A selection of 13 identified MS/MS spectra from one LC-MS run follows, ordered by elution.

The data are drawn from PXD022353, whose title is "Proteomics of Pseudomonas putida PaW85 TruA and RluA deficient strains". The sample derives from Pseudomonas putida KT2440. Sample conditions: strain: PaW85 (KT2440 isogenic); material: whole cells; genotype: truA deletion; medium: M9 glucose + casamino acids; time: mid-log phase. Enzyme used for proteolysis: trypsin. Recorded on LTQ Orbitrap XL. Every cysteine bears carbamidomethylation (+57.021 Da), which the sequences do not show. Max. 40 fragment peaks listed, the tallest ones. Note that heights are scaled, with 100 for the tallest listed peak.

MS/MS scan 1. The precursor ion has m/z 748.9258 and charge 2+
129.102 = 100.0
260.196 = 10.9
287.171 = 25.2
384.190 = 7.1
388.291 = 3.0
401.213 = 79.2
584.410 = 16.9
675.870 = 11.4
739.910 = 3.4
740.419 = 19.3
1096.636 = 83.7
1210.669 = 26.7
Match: TGKNPQTGEPVKIK (confidence 0.90)
Calculated mass: 1495.8358 Da
Mass error: +0.8 ppm
Matched intensity: 95%
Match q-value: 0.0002
Source protein: DNA-binding protein HU-alpha (hupA, Q88C70)
Organism: Pseudomonas putida
Marked peaks: 129.102 [y1-H2O], 260.196 [y2], 287.171 [b3], 384.190 [b4-NH3], 388.291 [y3], 401.213 [b4], 584.410 [y5], 675.870 [b13^2], 739.910 [precursor-H2O^2], 1096.636 [y10], 1210.669 [y11]

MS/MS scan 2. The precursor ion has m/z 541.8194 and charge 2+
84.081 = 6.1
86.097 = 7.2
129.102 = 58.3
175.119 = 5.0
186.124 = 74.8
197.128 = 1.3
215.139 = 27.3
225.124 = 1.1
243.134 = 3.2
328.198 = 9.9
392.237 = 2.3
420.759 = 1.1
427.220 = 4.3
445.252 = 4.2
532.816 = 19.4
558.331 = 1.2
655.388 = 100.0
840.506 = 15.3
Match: EIGKPIAQAR (confidence 0.99)
Calculated mass: 1081.6244 Da
Mass error: -0.1 ppm
Matched intensity: 81%
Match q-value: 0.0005
Source protein: NAD+-dependent succinate semialdehyde dehydrogenase (sad-II, Q88I50)
Organism: Pseudomonas putida
Marked peaks: 84.081 [immonium K-NH3], 86.097 [immonium L/I], 175.119 [y1], 186.124 [int GK], 215.139 [a2], 225.124 [b2-H2O], 243.134 [b2], 328.198 [y6^2], 420.759 [y8^2], 445.252 [y4], 532.816 [precursor-H2O^2], 558.331 [y5], 655.388 [y6], 840.506 [y8]

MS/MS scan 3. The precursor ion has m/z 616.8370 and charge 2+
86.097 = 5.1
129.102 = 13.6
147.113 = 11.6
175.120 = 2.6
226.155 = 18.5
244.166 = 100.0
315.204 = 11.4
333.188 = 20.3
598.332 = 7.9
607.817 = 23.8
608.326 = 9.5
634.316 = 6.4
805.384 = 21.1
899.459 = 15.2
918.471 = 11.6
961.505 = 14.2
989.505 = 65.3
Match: EIYRNEIAPK (confidence 0.90)
Calculated mass: 1231.6561 Da
Mass error: +2.7 ppm
Matched intensity: 75%
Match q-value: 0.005
Source protein: Large ribosomal subunit protein uL5 (rplE, Q88QM3)
Organism: Pseudomonas putida
Marked peaks: 86.097 [immonium L/I], 129.102 [y1-H2O], 147.113 [y1], 226.155 [y2-H2O], 244.166 [y2], 315.204 [y3], 608.326 [precursor-NH3^2], 805.384 [b6], 918.471 [b7], 989.505 [b8]

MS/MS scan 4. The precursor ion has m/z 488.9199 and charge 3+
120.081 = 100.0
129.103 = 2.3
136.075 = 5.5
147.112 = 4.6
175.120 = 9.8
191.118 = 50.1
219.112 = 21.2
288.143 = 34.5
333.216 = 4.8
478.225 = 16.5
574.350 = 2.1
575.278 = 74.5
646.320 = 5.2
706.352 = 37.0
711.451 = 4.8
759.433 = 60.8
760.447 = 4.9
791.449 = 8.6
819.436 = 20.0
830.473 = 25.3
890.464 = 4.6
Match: YRESLGIAPSSER (confidence 0.90)
Calculated mass: 1463.7369 Da
Mass error: +0.7 ppm
Matched intensity: 41%
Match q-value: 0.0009
Source protein: RNA polymerase sigma-54 factor (rpoN, P0A171)
Organism: Pseudomonas putida
Marked peaks: 136.075 [immonium Y], 175.120 [y1], 288.143 [y5^2], 478.225 [y4], 575.278 [y5], 646.320 [y6], 706.352 [b6], 819.436 [b7]

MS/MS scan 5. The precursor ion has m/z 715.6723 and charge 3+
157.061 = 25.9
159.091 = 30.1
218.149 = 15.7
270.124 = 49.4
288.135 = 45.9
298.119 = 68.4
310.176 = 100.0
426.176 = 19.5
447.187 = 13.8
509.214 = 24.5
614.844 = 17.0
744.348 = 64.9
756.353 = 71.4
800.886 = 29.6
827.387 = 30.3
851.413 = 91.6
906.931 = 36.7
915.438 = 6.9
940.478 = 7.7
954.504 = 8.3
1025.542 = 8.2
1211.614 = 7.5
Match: EWQTLSGEHHLAPFSDYK (confidence 0.90)
Calculated mass: 2143.9963 Da
Mass error: -0.6 ppm
Matched intensity: 80%
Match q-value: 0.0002
Source protein: Polyamine:pyruvate transaminase (spuC-II, Q88CJ8)
Organism: Pseudomonas putida
Marked peaks: 159.091 [immonium W], 288.135 [a2], 298.119 [b2-H2O], 310.176 [y2], 426.176 [b3-H2O], 447.187 [int PFSD], 744.348 [y13^2], 756.353 [y6], 800.886 [y14^2], 827.387 [y7], 851.413 [y15^2], 906.931 [y16-NH3^2], 915.438 [y16^2], 940.478 [y8]

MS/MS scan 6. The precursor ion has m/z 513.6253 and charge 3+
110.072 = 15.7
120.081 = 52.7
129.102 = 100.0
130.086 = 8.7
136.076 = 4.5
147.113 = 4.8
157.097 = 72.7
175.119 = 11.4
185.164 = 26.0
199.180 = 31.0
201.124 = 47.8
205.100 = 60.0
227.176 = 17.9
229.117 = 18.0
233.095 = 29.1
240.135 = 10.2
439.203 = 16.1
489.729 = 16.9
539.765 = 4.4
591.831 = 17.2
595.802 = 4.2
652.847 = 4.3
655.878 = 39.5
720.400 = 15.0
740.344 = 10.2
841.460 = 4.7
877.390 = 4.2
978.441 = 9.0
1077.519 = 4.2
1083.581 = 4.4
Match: VEKVEILDRYFK (confidence 0.99)
Calculated mass: 1537.8504 Da
Mass error: +2.4 ppm
Matched intensity: 48%
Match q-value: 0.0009
Source protein: Phosphomannomutase/phosphoglucomutase (algC, Q88C93)
Organism: Pseudomonas putida
Marked peaks: 120.081 [immonium F], 129.102 [y1-H2O], 130.086 [y1-NH3], 136.076 [immonium Y], 147.113 [y1], 201.124 [a2], 229.117 [b2], 591.831 [y9^2], 655.878 [y10^2], 720.400 [y11^2], 841.460 [y6], 1083.581 [y8]

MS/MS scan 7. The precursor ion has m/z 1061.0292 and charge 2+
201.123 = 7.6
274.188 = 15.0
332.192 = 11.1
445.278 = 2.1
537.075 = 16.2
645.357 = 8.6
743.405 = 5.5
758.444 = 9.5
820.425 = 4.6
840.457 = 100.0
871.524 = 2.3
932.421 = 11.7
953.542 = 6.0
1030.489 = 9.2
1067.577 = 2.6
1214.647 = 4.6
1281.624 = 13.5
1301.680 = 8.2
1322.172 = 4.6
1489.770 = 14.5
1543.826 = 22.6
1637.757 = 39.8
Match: VFQEQSTSFNLPPGTVDVR (confidence 0.90)
Calculated mass: 2120.0538 Da
Mass error: -4.7 ppm
Matched intensity: 56%
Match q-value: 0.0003
Source protein: 3-phosphoglycerate kinase (PP_0587, Q88QA7)
Organism: Pseudomonas putida
Marked peaks: 201.123 [int TV], 274.188 [y2], 743.405 [y7], 840.457 [y8], 953.542 [y9], 1067.577 [y10], 1214.647 [y11], 1281.624 [b11], 1301.680 [y12], 1489.770 [y14]

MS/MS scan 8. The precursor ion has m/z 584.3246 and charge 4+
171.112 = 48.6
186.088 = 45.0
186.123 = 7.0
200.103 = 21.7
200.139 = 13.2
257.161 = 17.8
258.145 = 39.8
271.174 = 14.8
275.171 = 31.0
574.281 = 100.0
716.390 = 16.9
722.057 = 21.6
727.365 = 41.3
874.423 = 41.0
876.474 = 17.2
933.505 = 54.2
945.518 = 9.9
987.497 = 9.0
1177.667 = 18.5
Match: AVANINGPIRDLLLGKDPSDQK (confidence 0.90)
Calculated mass: 2333.2703 Da
Mass error: -0.4 ppm
Matched intensity: 76%
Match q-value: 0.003
Source protein: Enolase (eno, Q88MF9)
Organism: Pseudomonas putida
Marked peaks: 171.112 [b2], 186.088 [int AN], 186.123 [int GK], 257.161 [y2-H2O], 258.145 [y2-NH3], 275.171 [y2], 574.281 [y5], 722.057 [y20^3], 874.423 [y8], 876.474 [y16^2], 933.505 [y17^2], 987.497 [y9]

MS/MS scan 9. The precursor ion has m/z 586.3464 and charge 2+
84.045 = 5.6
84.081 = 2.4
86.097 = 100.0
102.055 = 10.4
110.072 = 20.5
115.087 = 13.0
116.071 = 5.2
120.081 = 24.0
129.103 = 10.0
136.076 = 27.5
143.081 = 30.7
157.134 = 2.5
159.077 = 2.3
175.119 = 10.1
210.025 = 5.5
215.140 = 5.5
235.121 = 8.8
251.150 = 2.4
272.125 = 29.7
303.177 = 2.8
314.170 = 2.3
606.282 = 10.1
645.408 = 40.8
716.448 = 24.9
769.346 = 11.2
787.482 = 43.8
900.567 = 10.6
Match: AAELAAPLFLR (confidence 0.99)
Calculated mass: 1170.6761 Da
Mass error: +1.8 ppm
Matched intensity: 75%
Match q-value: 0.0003
Source protein: Dihydrofolate synthase/folylpolyglutamate synthase (folC, Q88LD8)
Organism: Pseudomonas putida
Marked peaks: 84.045 [immonium E-H2O], 86.097 [immonium L/I], 102.055 [immonium E], 115.087 [a2], 120.081 [immonium F], 143.081 [b2], 175.119 [y1], 272.125 [b3], 314.170 [int AEL], 645.408 [y5], 716.448 [y6], 787.482 [y7], 900.567 [y8]

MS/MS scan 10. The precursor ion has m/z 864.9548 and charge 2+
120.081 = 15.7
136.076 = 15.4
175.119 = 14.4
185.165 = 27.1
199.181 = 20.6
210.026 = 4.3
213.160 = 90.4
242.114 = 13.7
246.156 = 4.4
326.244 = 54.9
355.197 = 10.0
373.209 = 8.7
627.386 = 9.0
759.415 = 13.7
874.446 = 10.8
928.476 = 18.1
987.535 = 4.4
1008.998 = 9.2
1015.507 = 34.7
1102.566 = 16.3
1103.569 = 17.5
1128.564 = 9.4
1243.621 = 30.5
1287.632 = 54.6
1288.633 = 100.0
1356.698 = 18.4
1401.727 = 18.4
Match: ASTIIDLSGDEPELIR (confidence 0.90)
Calculated mass: 1727.8941 Da
Mass error: +0.5 ppm
Matched intensity: 24%
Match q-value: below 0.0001
Source protein: Maturation enzyme (yciO, Q88EG5)
Organism: Pseudomonas putida
Marked peaks: 175.119 [y1], 242.114 [b3-H2O], 355.197 [b4-H2O], 373.209 [b4], 627.386 [y5], 928.476 [y8], 1015.507 [y9], 1243.621 [y11], 1356.698 [y12]

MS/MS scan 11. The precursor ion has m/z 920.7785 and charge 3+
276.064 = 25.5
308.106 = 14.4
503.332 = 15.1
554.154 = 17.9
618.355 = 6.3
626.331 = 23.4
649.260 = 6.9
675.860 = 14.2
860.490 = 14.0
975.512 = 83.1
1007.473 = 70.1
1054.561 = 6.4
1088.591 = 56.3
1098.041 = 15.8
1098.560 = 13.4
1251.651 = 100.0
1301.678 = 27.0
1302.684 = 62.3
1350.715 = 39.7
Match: CDYDVEKAQMGIVYIDEIDKISR (confidence 0.99)
Calculated mass: 2759.3146 Da
Mass error: -0.3 ppm
Matched intensity: 67%
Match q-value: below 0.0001
Source protein: ATP-dependent Clp protease ATP-binding subunit ClpX (clpX, Q88KI9)
Organism: Pseudomonas putida
Marked peaks: 276.064 [b2], 503.332 [y4], 554.154 [b4], 618.355 [y5], 626.331 [y10^2], 649.260 [b11^2], 675.860 [y11^2], 860.490 [y7], 975.512 [y8], 1054.561 [y18^2], 1088.591 [y9], 1251.651 [y10], 1350.715 [y11]

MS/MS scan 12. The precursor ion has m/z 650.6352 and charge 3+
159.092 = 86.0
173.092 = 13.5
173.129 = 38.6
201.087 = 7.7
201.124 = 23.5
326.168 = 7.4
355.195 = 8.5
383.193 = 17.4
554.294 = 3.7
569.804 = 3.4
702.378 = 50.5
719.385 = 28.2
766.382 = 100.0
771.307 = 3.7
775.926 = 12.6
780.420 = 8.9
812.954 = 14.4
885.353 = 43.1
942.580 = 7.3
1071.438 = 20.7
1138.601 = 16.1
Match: THDMNTANWIPDLFM[Oxidation]K (confidence 0.90)
Calculated mass: 1948.8812 Da
Mass error: +1.3 ppm
Matched intensity: 64%
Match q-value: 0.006
Source protein: Ribonucleoside-diphosphate reductase (nrdA, Q88NM8)
Organism: Pseudomonas putida
Marked peaks: 159.092 [immonium W], 173.092 [int TA], 326.168 [y5-H2O^2], 554.294 [y4], 702.378 [y6-CH4SO], 766.382 [y6], 771.307 [b7], 885.353 [b8], 1071.438 [b9]

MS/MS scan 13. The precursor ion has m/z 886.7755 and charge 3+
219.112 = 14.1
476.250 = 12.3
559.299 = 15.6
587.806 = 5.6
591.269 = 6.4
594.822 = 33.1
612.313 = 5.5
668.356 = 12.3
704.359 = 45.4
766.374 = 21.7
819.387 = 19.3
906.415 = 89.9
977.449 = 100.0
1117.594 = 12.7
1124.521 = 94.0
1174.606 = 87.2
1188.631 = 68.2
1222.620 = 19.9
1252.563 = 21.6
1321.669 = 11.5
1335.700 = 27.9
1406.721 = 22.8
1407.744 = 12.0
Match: TALAQYRELAAFAQFASDLDEATR (confidence 0.90)
Calculated mass: 2657.3085 Da
Mass error: -1.5 ppm
Matched intensity: 78%
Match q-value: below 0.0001
Source protein: ATP synthase subunit alpha (atpA, Q88BX2)
Organism: Pseudomonas putida
Marked peaks: 219.112 [int AF], 476.250 [y4], 559.299 [b10^2], 591.269 [y5], 594.822 [b11^2], 668.356 [b12^2], 704.359 [y6], 819.387 [y7], 906.415 [y8], 977.449 [y9], 1117.594 [b10], 1124.521 [y10], 1188.631 [b11], 1252.563 [y11], 1335.700 [b12], 1406.721 [b13]